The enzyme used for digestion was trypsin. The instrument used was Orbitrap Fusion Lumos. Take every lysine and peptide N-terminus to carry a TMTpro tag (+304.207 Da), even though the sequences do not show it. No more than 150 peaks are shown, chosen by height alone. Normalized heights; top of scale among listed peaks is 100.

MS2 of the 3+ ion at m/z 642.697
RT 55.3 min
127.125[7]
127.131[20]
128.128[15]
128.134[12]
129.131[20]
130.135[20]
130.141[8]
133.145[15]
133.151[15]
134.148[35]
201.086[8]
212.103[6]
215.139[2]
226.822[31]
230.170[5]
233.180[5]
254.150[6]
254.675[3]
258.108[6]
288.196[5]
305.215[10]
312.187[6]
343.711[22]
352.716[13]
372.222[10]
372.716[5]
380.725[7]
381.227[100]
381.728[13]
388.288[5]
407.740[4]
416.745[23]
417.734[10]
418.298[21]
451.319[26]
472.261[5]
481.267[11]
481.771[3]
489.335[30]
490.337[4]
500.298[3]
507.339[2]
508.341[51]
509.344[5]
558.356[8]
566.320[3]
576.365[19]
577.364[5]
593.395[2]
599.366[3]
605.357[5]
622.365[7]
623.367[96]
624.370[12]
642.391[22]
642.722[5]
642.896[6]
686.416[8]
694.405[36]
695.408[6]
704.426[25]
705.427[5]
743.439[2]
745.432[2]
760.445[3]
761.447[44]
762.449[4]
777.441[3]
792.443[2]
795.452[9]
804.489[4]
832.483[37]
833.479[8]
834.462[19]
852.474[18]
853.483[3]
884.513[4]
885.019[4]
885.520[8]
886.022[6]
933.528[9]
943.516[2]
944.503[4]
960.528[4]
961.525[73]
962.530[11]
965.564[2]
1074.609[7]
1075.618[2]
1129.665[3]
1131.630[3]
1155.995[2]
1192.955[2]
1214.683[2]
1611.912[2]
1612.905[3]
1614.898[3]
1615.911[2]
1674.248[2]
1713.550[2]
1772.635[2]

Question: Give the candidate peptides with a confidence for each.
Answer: LASQGAELGTAN[Deamidated]GK
Conf.: confident, 99%

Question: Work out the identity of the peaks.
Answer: tag reporter (127.125) | tag reporter (127.131) | tag reporter (128.128) | tag reporter (128.134) | tag reporter (129.131) | tag reporter (130.135) | tag reporter (130.141) | tag reporter (133.145) | tag reporter (133.151) | tag reporter (134.148) | int AE (201.086) | y2 2+ (254.675) | int GAE (258.108) | intact tag (305.215) | y3 2+ (312.187) | y6-H2O 2+ (417.734) | b1 (418.298) | y1 (451.319) | b2 (489.335) | b2 13C (490.337) | y2 (508.341) | y2 13C (509.344) | b3-H2O (558.356) | b3 (576.365) | b3 13C (577.364) | y3-H2O (605.357) | y3 (623.367) | y3 13C (624.370) | b4-H2O (686.416) | y4 (694.405) | y4 13C (695.408) | b4 (704.426) | b4 13C (705.427) | b5-H2O (743.439) | b5 (761.447) | b5 13C (762.449) | y5-H2O (777.441) | y5 (795.452) | a6 (804.489) | b6 (832.483) | b6 13C (833.479) | y6-H2O (834.462) | y6 (852.474) | y6 13C (853.483) | a7 (933.528) | b7-H2O (943.516) | b7-NH3 (944.503) | b7 (961.525) | b7 13C (962.530) | y7 (965.564) | b8 (1074.609) | b8 13C (1075.618) | b9 (1131.630)

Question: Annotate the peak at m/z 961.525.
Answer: What appears at m/z 961.525 is b7, namely the first 7 residues (LASQGAE), charge 1+.

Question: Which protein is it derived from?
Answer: Uncharacterized protein (Bd0149, Q6MRD8), residues 330 to 343.

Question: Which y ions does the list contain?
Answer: y1, y2, y3, y4, y5, y6 and y7.

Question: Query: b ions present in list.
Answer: b1, b2, b3, b4, b5, b6, b7, b8 and b9.